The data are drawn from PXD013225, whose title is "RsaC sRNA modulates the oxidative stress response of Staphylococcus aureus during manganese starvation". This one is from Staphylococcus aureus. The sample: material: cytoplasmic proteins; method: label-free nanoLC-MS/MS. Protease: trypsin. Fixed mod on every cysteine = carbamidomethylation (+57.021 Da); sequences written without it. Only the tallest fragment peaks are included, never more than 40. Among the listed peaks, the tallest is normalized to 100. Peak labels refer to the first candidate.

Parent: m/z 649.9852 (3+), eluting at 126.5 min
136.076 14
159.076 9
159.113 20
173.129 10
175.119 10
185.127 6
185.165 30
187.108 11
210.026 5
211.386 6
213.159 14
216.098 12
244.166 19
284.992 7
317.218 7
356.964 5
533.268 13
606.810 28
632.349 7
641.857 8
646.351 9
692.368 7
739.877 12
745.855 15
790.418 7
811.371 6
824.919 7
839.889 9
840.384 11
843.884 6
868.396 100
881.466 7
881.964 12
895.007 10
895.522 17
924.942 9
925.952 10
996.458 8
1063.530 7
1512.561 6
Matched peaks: 136.076 (Y immonium), 175.119 (y1), 185.165 (a2), 213.159 (b2), 216.098 (SQ internal), 606.810 (y10^2), 745.855 (y12^2), 811.371 (y13^2), 839.889 (y14^2), 840.384 (y14^2 iso1), 868.396 (y15^2), 924.942 (y16^2)
Best hit: VLGGMYDGIEYRGFSQR, probability 0.90
Modifications: none
Formula: C86H130N24O26S
Calculated monoisotopic mass: 1946.9309 Da
Explained intensity: 50%
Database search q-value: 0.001
Neutral mass: 1946.934 Da
Order not shown by the fragments: Y6-D7, G8-Q16